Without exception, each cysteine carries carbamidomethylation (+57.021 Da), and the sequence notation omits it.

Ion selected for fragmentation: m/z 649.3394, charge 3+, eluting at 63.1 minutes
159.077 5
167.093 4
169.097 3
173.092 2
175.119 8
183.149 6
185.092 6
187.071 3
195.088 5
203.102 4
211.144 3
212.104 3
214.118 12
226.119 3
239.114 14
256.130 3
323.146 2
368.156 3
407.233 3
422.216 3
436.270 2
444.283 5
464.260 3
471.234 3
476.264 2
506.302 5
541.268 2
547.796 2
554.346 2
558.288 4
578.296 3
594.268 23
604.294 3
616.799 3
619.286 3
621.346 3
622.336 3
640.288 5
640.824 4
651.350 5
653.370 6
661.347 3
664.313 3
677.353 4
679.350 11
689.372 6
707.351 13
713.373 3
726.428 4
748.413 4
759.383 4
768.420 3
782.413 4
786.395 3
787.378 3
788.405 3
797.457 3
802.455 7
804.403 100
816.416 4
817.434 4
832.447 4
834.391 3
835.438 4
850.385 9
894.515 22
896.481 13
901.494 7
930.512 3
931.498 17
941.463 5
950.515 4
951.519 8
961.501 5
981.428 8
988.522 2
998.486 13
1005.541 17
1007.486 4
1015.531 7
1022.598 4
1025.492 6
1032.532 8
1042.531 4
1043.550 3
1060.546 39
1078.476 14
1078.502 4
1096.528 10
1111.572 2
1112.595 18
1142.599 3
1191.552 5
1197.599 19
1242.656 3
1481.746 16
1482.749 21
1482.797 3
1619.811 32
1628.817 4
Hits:
* VNIHGGAVSLGHPIGMSGSR | 99%
Modified residues: none | Mass error: +0.6 ppm | Explained intensity: 44% | Precursor neutral mass: 1944.996 Da | Stretches of unproven order: V1-N2, A7-V8, G15-S19
Interpreted peaks:
804.403,y8+
1619.811,y17+
594.268,y6+
1482.749,y16+
931.498,b10-NH3+
1005.541,b11+
707.351,y7+
998.486,y10+
214.118,b2+
175.119,y1+
183.149,internal-PI-CO
941.463,y9+
195.088,internal-HG
835.438,b9+
817.434,b9-H2O+
748.413,b8+
167.093,internal-HG-CO
640.824,y13-NH3++
787.378,y8-NH3+
786.395,y8-H2O+
422.216,internal-NIHG
930.512,b10-H2O+
1142.599,b12+
464.260,b4+
211.144,internal-PI
578.296,b6+
471.234,y9++
713.373,y15++
323.146,internal-HGGA
436.270,a4+
1111.572,y11+
988.522,b11-NH3+
Apparently also in the isolation window: TTAENEFVM[+15.9949]LK (2+, m/z 649.82): b2+ 203.102, y3+ 407.233, y4+ 506.302, y5+ 653.370, y6+ 782.413, y8+ 1025.492, y9+ 1096.528

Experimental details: Conditions of this sample: organism: Cuerna striata; material: spermatostyles (pooled from several males); extract: SDS-PAGE gel slice, in-gel tryptic digest; fraction: gel slice 2. For digestion, trypsin was used. Instrument: Orbitrap Fusion Lumos.